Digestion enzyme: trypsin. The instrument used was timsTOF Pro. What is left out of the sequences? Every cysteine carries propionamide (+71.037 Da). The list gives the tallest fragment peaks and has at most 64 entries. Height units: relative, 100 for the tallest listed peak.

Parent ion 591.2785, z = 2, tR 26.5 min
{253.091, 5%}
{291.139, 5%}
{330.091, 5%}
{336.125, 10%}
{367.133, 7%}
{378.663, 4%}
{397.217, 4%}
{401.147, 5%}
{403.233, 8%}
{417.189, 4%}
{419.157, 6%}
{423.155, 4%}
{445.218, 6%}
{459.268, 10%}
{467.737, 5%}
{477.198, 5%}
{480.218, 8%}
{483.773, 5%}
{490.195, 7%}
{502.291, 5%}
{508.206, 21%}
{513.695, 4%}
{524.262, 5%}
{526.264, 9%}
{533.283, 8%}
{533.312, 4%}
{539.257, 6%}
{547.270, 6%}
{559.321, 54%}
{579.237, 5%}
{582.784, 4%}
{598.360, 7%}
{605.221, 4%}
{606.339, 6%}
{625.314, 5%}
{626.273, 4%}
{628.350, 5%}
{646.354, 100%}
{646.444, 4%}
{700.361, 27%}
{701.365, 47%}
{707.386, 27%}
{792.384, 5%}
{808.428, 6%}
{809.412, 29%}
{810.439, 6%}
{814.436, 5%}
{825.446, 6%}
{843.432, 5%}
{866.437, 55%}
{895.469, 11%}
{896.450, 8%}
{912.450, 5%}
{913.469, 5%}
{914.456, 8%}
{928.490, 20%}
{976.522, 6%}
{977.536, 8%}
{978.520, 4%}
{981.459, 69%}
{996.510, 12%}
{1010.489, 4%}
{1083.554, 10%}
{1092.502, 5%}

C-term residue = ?
Residue: arginine (R).

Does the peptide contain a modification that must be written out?
No, there is none to report.

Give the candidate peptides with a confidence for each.
1. AEDGYSGVEVR (high)

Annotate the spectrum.
y6 = 646.354, y9 = 981.459, y8 = 866.437, y5 = 559.321, y7 = 809.412, y3 = 403.233, y7-NH3 = 792.384, y10-H2O = 1092.502, y6-H2O = 628.350, y4 = 502.291, b6-H2O = 605.221

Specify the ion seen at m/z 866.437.
For m/z 866.437, the assignment is y8: the last 8 residues (GYSGVEVR), charge 1+.